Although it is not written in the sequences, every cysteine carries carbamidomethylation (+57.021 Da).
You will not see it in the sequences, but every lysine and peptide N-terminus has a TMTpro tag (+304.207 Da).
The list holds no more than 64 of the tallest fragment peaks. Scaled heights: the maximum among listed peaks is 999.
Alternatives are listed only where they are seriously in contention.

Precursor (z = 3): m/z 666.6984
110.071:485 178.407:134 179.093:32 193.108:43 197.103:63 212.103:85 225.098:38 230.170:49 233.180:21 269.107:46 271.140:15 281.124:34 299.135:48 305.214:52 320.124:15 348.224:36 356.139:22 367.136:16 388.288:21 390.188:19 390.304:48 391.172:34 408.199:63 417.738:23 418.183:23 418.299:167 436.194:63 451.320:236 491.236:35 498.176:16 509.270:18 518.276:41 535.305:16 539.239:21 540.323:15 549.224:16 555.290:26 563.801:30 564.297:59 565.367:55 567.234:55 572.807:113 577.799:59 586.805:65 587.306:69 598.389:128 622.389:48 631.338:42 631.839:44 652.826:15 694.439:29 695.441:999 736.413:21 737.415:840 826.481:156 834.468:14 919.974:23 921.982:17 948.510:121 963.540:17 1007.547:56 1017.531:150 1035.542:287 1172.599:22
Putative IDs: {"IFGDPNSHMPFK": "confident"}
Molecular formula: C80[13C]14H142N18[15N]4O23S; Precursor mass error: +2.2 ppm; Share of listed intensity explained: 82%; Bond coverage: 11 of 11; Source protein: Telomeric repeat-binding factor 1 (TERF1, P54274); Neutral mass: 1997.073 Da; Order taken from the database: none
Fragment annotation: y3 (695.441); b4 (737.415); immonium H (110.071); b7 (1035.542); y1 (451.320); b1 (418.299); y4 (826.481); b7-H2O (1017.531); y2 (598.389); b6 (948.510); int(PN) (212.103); b8 2+ isotope (587.306); b8 2+ (586.805); int(PNSH) (436.194); int(SH-CO) (197.103); b8-H2O 2+ (577.799); a7 (1007.547); b2 (565.367); int(PNSHM) (567.234); whole tag (305.214); b3 (622.389); a1 (390.304); int(PNS) (299.135); int(HM) (269.107); y8 2+ isotope (631.839); y8 2+ (631.338); int(SH) (225.098); y3 2+ (348.224); int(PNS-H2O) (281.124); int(SHM) (356.139); b8 (1172.599); y5 (963.540); int(FGD) (320.124); b5 (834.468)

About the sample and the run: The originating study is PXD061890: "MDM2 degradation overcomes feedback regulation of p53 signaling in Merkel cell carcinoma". Sample from Homo sapiens. The protease here was trypsin. Instrument: Orbitrap Fusion Lumos (fragmentation by HCD).